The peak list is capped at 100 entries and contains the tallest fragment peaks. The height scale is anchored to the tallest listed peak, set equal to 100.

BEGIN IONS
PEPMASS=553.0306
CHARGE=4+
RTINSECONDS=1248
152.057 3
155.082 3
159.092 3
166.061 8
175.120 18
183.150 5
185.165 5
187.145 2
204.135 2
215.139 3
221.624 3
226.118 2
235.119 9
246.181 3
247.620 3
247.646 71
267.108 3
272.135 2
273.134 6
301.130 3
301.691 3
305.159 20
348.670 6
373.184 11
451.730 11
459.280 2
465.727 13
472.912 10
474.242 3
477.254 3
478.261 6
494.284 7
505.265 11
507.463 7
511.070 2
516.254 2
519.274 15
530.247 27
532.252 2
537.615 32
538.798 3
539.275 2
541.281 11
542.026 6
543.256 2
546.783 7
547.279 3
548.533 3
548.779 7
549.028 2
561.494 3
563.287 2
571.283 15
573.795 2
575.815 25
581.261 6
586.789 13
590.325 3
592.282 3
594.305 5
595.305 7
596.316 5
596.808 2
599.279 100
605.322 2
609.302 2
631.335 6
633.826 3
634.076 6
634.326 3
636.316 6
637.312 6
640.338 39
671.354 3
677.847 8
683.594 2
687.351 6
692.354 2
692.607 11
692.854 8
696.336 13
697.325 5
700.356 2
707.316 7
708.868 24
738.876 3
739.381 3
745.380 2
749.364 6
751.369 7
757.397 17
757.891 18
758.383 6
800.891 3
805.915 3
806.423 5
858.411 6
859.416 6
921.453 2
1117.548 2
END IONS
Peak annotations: b5 (599.279), y3++ (247.646), y10++ (640.338), y13+++ (537.615), b9++ (530.247), y9++ (575.815), y11++ (708.868), y4++ (305.159), y1 (175.120), y12++ (757.397), a5 (571.283), y8++ (519.274), b6 (696.336), b10++ (586.789), b8++ (465.727), y12+++ (505.265), b3 (373.184), y11+++ (472.912), int(PH) (235.119), b12-H2O++ (677.847), y5-NH3 (707.316), precursor-NH3++++ (548.779), y3 (494.284), b6++ (348.670), y10-H2O++ (631.335), b15++ (858.411), y13++ 13C (806.423), int(TL) (215.139), y13++ (805.915), precursor-H2O++++ (548.533), y3-NH3 (477.254), y4-NH3 (592.282), int(HE) (267.108), y7-NH3 (921.453), precursor-NH3++++ 13C (549.028), y11-NH3++ (700.356), b2 (272.135), int(TL-CO) (187.145)
Putative peptide: [+27.9949]-SRTPEPPHEIVTLDDYRR - 85%
Chemical formula: C95H149N29O32
Calculated mass: 2208.0923 Da
Intensity explained: 67%
Backbone bonds with an ion: 11 of 17
Protein: Alkaline phosphatase (CCNA_00487, A0A0H3C5Z5)
Organism: Caulobacter vibrioides

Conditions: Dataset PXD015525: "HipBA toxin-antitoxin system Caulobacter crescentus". This sample is of Caulobacter vibrioides NA1000 origin. The study examines three hipBA toxin-antitoxin modules in Caulobacter crescentus and their role in antibiotic persistence and phosphorylation of aminoacyl-tRNA synthetases. These runs are an initial phosphoproteome of unstressed wild-type NA1000 in exponential growth, analysed as strong cation exchange fractions enriched for phosphopeptides. Conditions of this sample: strain: NA1000; material: cells; genotype: wild type; time: exponential phase; medium: PYE; extract: SCX fraction, IMAC phosphopeptide enrichment. Digestion protease: trypsin. Recorded with HCD fragmentation (instrument: Q Exactive).